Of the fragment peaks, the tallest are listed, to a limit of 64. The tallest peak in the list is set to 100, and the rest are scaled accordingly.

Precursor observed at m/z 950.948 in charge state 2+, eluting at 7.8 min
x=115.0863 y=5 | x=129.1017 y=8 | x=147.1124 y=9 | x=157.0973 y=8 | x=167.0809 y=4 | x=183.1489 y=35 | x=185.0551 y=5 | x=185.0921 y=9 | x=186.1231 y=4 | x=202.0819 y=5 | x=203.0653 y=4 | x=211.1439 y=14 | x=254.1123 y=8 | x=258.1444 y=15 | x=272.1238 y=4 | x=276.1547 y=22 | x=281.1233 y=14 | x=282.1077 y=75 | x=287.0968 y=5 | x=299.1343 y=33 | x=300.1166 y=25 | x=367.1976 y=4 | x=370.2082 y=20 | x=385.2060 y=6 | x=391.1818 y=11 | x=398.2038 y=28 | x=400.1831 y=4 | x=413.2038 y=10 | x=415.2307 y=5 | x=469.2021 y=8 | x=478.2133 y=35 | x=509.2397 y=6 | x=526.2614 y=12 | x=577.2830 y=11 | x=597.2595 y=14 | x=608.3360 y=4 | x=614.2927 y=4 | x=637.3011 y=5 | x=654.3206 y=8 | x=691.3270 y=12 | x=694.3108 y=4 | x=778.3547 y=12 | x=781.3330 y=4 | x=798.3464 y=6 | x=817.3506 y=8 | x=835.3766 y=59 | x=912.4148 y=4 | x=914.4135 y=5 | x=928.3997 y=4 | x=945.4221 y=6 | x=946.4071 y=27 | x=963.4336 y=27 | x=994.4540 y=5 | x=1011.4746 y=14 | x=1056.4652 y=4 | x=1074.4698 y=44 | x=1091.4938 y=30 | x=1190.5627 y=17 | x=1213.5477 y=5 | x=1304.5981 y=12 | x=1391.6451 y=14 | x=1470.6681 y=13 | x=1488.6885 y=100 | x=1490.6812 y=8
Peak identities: y1-H2O = 129.10, y1 = 147.11, internal-SP-CO = 157.10, internal-SP-H2O = 167.08, internal-PL-CO = 183.15, b2-H2O = 185.06, internal-SP = 185.09, internal-SN = 202.08, b2 = 203.07, internal-PL = 211.14, y2-H2O = 258.14, a3 = 272.12, y2 = 276.15, internal-PSN-H2O = 281.12, b3-H2O = 282.11, internal-PSN = 299.13, b3 = 300.12, a4 = 385.21, y3 = 391.18, internal-PSNV = 398.20, b4 = 413.20, y4 = 478.21, internal-PSNVQ = 526.26, y5 = 577.28, internal-PLPSNV = 608.34, internal-PSNVQQ = 654.32, y6 = 691.33, y7 = 778.35, y8 = 835.38, y9-H2O = 945.42, y9-NH3 = 946.41, y9 = 963.43, y10-NH3 = 1074.47, y10 = 1091.49, y11 = 1190.56, y12 = 1304.60, y13 = 1391.65, y14-H2O = 1470.67, y14 = 1488.69
Assignment: DSPLPSNVQQGSNVSDEK - very strong
PTMs: none
Matched intensity: 83%
Cleavages seen: 16 of 17
Precursor neutral mass: 1899.881 Da
Order not fixed by the main ion series: D1-S2

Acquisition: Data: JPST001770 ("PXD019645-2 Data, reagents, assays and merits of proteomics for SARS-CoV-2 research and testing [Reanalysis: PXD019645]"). The proteins had been digested by trypsin. MS instrument: Orbitrap Fusion Lumos.